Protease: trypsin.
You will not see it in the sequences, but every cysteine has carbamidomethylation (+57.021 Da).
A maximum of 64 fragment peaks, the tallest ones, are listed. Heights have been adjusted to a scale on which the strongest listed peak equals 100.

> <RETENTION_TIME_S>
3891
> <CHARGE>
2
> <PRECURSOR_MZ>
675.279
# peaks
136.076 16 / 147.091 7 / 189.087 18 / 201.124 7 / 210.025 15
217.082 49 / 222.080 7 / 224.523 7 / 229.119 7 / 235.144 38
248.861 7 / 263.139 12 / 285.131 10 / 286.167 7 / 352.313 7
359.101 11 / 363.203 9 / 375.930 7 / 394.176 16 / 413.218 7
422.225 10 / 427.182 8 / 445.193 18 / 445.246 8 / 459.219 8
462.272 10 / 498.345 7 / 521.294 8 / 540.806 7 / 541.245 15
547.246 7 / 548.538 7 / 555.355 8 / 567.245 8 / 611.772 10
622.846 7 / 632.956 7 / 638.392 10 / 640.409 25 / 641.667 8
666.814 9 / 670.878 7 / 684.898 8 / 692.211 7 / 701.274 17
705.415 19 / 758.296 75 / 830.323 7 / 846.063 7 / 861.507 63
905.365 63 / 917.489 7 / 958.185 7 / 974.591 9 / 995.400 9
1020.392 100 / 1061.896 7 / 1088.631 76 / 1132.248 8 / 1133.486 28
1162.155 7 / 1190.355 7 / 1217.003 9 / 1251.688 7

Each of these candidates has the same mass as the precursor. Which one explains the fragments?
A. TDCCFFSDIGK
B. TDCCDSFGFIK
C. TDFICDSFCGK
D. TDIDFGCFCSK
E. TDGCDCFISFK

Option D. Counting the matched b and y ions gives 3 for A, 3 for B, 3 for C, 10 for D and 3 for E.

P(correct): 0.99
Peak assignments: y8 1020.392; y6 758.296; y7 905.365; b2 217.082; y9 1133.486; b4 445.193; a2 189.087; y5 701.274; y3 394.176; y4 541.245; b4-H2O 427.182; y9(2+) 567.245; int DI-CO 201.124; int DI 229.119